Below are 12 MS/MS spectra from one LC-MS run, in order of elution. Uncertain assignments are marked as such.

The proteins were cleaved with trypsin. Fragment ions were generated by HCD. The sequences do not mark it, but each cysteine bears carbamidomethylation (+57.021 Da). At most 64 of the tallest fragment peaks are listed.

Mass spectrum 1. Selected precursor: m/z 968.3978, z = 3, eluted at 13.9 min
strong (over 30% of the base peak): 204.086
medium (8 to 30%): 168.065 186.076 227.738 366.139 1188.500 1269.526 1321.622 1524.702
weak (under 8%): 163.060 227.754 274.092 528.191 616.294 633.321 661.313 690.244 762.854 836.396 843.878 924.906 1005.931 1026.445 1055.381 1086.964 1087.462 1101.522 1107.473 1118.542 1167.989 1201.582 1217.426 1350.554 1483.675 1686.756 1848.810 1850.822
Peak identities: none made
Top candidate: no confident match

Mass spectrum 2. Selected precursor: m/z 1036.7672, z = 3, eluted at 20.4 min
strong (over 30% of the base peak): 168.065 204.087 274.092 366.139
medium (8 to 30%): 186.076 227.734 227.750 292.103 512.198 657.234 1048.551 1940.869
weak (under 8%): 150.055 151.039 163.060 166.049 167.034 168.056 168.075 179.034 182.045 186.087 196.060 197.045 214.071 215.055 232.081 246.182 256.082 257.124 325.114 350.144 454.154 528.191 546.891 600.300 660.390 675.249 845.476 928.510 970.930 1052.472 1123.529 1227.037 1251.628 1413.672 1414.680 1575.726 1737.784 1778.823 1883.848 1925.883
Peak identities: 246.18: y2 +VK, 660.39: y6, 186.09: b2 +AN, 257.12: b3 +A, 600.30: b6 +TIE, 168.08: b2-H2O, 168.07: HexNAc-2H2O oxonium, 186.08: HexNAc-H2O oxonium, 204.09: HexNAc oxonium, 274.09: NeuAc-H2O oxonium, 292.10: NeuAc oxonium, 366.14: HexHexNAc oxonium, 512.20: HexHexNAcFuc oxonium, 528.19: Hex2HexNAc oxonium, 657.23: HexHexNAcNeuAc oxonium, 845.48: Y0, 1048.55: Y1, 1251.63: Y2, 1413.67: Y3, 1575.73: Y4, 1737.78: Y5, 1414.68: Y3 iso1
Top candidate: AN(HexNAc5Hex5Fuc1NeuAc1)ATIEVK 90%
PTMs: an N-glycan of composition HexNAc5Hex5Fuc1NeuAc1 on N2
Chemical formula: C123H206N16O75
Monoisotopic mass: 3107.2797 Da
Backbone bonds with an ion: 3 of 7
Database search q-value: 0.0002
Order not fixed by the main ion series: A1-N2, T4-E6, V7-K8

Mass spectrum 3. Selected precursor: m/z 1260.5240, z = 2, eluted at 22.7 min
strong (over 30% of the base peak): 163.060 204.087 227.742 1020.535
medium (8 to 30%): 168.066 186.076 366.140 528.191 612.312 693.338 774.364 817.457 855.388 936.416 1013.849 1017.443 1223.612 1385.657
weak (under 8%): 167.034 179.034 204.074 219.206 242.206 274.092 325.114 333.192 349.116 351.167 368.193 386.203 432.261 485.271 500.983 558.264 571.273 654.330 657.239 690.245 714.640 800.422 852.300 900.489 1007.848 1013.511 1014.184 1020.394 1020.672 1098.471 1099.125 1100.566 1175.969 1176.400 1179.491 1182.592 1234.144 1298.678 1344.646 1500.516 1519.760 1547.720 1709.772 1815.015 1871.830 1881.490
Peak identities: 333.19: y2 +WK, 432.26: y3 +V, 386.20: b4, 485.27: b5 +V, 368.19: b4-H2O, 654.33: b6-NH3, 168.07: HexNAc-2H2O oxonium, 186.08: HexNAc-H2O oxonium, 204.09: HexNAc oxonium, 366.14: HexHexNAc oxonium, 528.19: Hex2HexNAc oxonium, 612.31: Y2^2, 693.34: Y3^2, 774.36: Y4^2, 817.46: Y0, 855.39: Y5^2, 1020.54: Y1, 1223.61: Y2, 1385.66: Y3, 1547.72: Y4, 1709.77: Y5
Top candidate: VN(HexNAc2Hex8)ATVWK 90%
PTMs: an N-glycan of composition HexNAc2Hex8 on N2
Chemical formula: C102H166N12O60
Monoisotopic mass: 2519.0307 Da
Backbone bonds with an ion: 2 of 6
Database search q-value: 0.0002
Order not fixed by the main ion series: V1-T4, W6-K7

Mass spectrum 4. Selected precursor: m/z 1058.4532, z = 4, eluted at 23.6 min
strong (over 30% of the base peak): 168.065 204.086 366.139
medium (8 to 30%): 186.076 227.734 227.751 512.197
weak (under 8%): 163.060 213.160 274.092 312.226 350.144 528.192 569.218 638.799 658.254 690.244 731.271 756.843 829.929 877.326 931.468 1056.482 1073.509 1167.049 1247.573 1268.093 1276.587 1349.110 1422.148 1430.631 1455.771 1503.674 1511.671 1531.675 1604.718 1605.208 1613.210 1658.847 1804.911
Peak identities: 1073.51: y10, 213.16: b2 +VL, 312.23: b3 +V, 1056.48: y10-NH3, 168.07: HexNAc-2H2O oxonium, 186.08: HexNAc-H2O oxonium, 204.09: HexNAc oxonium, 274.09: NeuAc-H2O oxonium, 366.14: HexHexNAc oxonium, 512.20: HexHexNAcFuc oxonium, 528.19: Hex2HexNAc oxonium, 829.93: Y1^2, 931.47: Y2^2, 1455.77: Y0, 1658.85: Y1, 1804.91: Y1+Fuc
Top candidate: VLVAPPSEEANTTK with an N-glycan of about 2774 Da, composition not settled, taking the precursor as the M+1 isotope peak 90%

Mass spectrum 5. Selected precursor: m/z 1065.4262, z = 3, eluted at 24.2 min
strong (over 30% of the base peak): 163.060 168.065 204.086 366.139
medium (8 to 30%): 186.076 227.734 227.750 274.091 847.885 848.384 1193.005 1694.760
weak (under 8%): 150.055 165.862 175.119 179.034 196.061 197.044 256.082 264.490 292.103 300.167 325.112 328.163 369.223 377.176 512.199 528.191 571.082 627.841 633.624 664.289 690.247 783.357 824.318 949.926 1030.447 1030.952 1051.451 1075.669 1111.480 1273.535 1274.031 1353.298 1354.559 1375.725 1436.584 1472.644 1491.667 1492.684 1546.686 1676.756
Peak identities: 175.12: y1 +R, 377.18: y3 +SD, 664.29: y6 +SAE, 824.32: y7 +C, 1051.45: y9 +LN, 328.16: b4, 300.17: a4, 168.07: HexNAc-2H2O oxonium, 186.08: HexNAc-H2O oxonium, 204.09: HexNAc oxonium, 366.14: HexHexNAc oxonium, 528.19: Hex2HexNAc oxonium, 847.89: Y1^2, 1030.45: Y3^2, 1111.48: Y4^2, 1491.67: Y0, 1694.76: Y1, 848.38: Y1^2 iso1, 1030.95: Y3^2 iso1
Top candidate: GGNVLLNCSAESDR, glycosylated (about 1703 Da of glycan, composition uncertain) 90%

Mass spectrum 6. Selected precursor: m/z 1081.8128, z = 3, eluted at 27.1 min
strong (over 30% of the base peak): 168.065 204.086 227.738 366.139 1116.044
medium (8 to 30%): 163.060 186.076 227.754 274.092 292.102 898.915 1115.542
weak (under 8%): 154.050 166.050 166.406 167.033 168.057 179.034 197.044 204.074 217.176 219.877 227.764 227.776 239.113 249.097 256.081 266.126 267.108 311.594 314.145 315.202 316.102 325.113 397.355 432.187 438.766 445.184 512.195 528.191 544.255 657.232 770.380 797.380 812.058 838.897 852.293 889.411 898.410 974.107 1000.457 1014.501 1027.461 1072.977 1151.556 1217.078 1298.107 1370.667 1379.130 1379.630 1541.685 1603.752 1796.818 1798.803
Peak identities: 315.20: y3 +PAK, 1370.67: y12, 314.15: b3 +ANQ, 445.18: b4 +M, 544.26: b5 +V, 168.07: HexNAc-2H2O oxonium, 186.08: HexNAc-H2O oxonium, 204.09: HexNAc oxonium, 366.14: HexHexNAc oxonium, 528.19: Hex2HexNAc oxonium, 1115.54: Y1^2, 1217.08: Y2^2, 1298.11: Y3^2, 1379.13: Y4^2, 1116.04: Y1^2 iso1, 1379.63: Y4^2 iso1
Top candidate: ANQMVIPHNTTFQTEPAK plus an N-glycan near 1216 Da; its composition is open 90%

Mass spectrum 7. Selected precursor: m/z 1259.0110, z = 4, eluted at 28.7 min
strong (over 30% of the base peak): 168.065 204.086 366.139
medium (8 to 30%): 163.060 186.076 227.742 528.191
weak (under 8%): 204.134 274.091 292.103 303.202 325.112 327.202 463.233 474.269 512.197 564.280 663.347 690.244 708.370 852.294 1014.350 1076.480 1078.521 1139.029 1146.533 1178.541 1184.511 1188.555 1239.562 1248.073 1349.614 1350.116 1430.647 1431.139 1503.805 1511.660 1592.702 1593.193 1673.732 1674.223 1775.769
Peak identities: 204.13: y2 +GK, 303.20: y3 +V, 463.23: y4 +C, 564.28: y5 +T, 663.35: y6 +V, 327.20: b3 +VIN, 474.27: b4 +F, 708.37: b6 +YA, 1078.52: b10, 168.07: HexNAc-2H2O oxonium, 186.08: HexNAc-H2O oxonium, 204.09: HexNAc oxonium, 274.09: NeuAc-H2O oxonium, 292.10: NeuAc oxonium, 366.14: HexHexNAc oxonium, 512.20: HexHexNAcFuc oxonium, 528.19: Hex2HexNAc oxonium, 1146.53: Y1^2, 1248.07: Y2^2
Top candidate: VINFYAGANQSM(ox)NVTCVGK, glycosylated (about 2944 Da of glycan, composition uncertain) 90%

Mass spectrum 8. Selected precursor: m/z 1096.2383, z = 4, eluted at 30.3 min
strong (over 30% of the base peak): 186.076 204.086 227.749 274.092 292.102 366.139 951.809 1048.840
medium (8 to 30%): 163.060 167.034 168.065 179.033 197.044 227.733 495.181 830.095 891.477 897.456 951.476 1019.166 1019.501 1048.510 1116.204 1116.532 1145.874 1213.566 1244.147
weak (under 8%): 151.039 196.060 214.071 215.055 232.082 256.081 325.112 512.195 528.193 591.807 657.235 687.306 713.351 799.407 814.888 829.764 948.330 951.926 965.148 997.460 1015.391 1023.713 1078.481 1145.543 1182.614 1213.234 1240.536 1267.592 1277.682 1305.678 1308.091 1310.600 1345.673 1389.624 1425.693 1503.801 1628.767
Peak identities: none made
Top candidate: unassigned

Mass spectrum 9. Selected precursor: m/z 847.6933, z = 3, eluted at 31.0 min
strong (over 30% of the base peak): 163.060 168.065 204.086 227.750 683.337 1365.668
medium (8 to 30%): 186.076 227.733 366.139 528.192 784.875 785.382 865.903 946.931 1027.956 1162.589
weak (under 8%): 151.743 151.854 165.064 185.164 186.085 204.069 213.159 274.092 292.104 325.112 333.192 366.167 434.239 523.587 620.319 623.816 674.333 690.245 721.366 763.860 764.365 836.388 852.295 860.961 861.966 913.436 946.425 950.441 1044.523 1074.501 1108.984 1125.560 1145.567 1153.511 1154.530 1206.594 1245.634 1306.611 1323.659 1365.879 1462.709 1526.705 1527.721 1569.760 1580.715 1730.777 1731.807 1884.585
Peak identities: 333.19: y2 +WK, 434.24: y3 +T, 620.32: y4 +W, 721.37: y5 +T, 836.39: y6 +D, 950.44: y7 +N, 213.16: b2 +VI, 185.16: a2, 168.07: HexNAc-2H2O oxonium, 186.08: HexNAc-H2O oxonium, 204.09: HexNAc oxonium, 366.14: HexHexNAc oxonium, 523.59: Y2^3, 528.19: Hex2HexNAc oxonium, 683.34: Y1^2, 784.88: Y2^2, 865.90: Y3^2, 946.93: Y4^2, 1027.96: Y5^2, 1162.59: Y0, 1365.67: Y1, 785.38: Y2^2 iso1
Top candidate: VINDTWTWK, glycosylated (about 1378 Da of glycan, composition uncertain) 90%

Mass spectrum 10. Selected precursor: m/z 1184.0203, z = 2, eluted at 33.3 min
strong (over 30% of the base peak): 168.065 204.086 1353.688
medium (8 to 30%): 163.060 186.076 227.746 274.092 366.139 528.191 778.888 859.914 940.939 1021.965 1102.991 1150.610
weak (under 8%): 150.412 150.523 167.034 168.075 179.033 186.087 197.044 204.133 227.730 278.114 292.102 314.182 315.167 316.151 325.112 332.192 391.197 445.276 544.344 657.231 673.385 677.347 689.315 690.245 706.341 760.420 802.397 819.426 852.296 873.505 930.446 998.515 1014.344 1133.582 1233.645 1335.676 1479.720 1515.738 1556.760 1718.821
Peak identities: 204.13: y2 +GK, 332.19: y3 +Q, 445.28: y4 +L, 544.34: y5 +V, 673.39: y6 +E, 760.42: y7 +S, 873.51: y8 +L, 278.11: b2 +YN, 391.20: b3 +L, 706.34: b6 +SEV, 819.43: b7 +L, 314.18: y3-H2O, 315.17: y3-NH3, 689.32: b6-NH3, 802.40: b7-NH3, 930.45: b8-NH3, 168.07: HexNAc-2H2O oxonium, 186.08: HexNAc-H2O oxonium, 204.09: HexNAc oxonium, 366.14: HexHexNAc oxonium, 528.19: Hex2HexNAc oxonium, 677.35: Y1^2, 778.89: Y2^2, 859.91: Y3^2, 940.94: Y4^2, 1021.97: Y5^2, 1150.61: Y0, 1353.69: Y1, 1556.76: Y2, 1718.82: Y3, 186.09: internal QG, 316.15: internal SEV
Top candidate: YNLSEVLQGK with an N-glycan of about 1216 Da, composition not settled 90%

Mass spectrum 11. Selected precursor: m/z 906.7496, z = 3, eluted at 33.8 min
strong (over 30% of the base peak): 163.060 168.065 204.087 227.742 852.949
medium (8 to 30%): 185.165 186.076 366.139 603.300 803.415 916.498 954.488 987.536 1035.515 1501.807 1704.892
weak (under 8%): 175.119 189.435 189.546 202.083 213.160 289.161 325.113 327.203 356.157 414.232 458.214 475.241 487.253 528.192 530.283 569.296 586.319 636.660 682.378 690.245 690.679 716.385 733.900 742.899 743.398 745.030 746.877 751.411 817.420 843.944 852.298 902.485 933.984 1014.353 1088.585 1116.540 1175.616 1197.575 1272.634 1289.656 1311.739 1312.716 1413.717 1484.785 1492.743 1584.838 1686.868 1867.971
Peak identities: 175.12: y1 +R, 289.16: y2 +N, 475.24: y3 +W, 603.30: y4 +Q, 716.39: y5 +L, 803.42: y6 +S, 916.50: y7 +I, 987.54: y8 +A, 1088.59: y9 +T, 1175.62: y10 +S, 1289.66: y11 +N, 213.16: b2 +VL, 327.20: b3 +N, 414.23: b4 +S, 586.32: b6 +TA, 458.21: y3-NH3, 1272.63: y11-NH3, 569.30: b6-NH3, 682.38: b7-NH3, 185.17: a2, 168.07: HexNAc-2H2O oxonium, 186.08: HexNAc-H2O oxonium, 204.09: HexNAc oxonium, 366.14: HexHexNAc oxonium, 528.19: Hex2HexNAc oxonium, 636.66: Y2^3, 690.68: Y3^3, 751.41: Y0^2, 852.95: Y1^2, 954.49: Y2^2, 1035.52: Y3^2, 1116.54: Y4^2, 1197.58: Y5^2, 1501.81: Y0, 1704.89: Y1, 202.08: internal NS
Top candidate: VLN(HexNAc2Hex5)STAISLQWNR 90%
PTMs: an N-glycan of composition HexNAc2Hex5 on N3
Chemical formula: C112H184N22O55
Monoisotopic mass: 2717.2277 Da
Backbone bonds with an ion: 11 of 12
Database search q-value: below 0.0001
Order not fixed by the main ion series: V1-L2

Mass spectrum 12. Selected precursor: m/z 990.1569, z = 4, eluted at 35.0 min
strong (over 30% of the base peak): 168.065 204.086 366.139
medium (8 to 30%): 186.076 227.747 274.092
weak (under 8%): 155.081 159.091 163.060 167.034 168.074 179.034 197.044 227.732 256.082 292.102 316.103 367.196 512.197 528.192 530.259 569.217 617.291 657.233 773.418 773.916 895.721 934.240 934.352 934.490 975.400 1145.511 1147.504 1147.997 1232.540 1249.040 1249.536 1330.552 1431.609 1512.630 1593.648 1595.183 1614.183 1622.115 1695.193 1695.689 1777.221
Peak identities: 367.20: y3 +GYK, 530.26: y4 +Y, 617.29: y5 +S, 975.40: y8 +NDE, 1145.51: y10 +GL, 1232.54: y11 +S, 168.07: HexNAc-2H2O oxonium, 186.08: HexNAc-H2O oxonium, 204.09: HexNAc oxonium, 366.14: HexHexNAc oxonium, 528.19: Hex2HexNAc oxonium, 1147.50: Y1^2, 1249.04: Y2^2, 159.09: imm W, 1148.00: Y1^2 iso1, 1249.54: Y2^2 iso1
Top candidate: LDWLGNCSGLNDESYGYK carrying about 1867 Da of N-glycan of unsettled composition 90%